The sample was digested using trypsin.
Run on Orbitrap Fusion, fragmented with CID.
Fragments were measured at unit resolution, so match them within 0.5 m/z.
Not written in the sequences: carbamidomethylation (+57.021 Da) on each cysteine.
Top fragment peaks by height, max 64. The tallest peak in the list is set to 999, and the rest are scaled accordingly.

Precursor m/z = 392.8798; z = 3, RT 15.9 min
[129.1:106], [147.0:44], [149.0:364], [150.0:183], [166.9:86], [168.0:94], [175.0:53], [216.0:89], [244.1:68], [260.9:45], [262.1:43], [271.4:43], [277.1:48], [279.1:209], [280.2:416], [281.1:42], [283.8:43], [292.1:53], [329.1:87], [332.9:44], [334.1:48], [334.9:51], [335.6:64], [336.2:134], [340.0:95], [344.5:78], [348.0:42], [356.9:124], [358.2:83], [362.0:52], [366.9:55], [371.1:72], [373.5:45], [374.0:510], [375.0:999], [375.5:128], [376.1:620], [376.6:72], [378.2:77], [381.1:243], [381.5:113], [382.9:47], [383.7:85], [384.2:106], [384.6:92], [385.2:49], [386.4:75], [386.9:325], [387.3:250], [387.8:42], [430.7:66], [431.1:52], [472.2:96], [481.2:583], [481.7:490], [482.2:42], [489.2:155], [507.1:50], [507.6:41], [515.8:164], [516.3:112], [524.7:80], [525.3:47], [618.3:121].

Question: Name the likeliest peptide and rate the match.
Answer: SKTNKELNDK (0.99)

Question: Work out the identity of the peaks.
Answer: 129.1: y1-H2O; 147.0: y1; 216.0: b2 or b4²⁺; 280.2: b5²⁺; 374.0: y6²⁺; 386.9: precursor-H2O³⁺; 430.7: y7²⁺; 472.2: y4-NH3 or y8-H2O²⁺; 481.2: y8²⁺; 489.2: y4; 515.8: b9²⁺; 618.3: y5

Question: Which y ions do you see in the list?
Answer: y1, y4, y5, y6, y7 and y8.

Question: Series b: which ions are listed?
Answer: b5 and b9.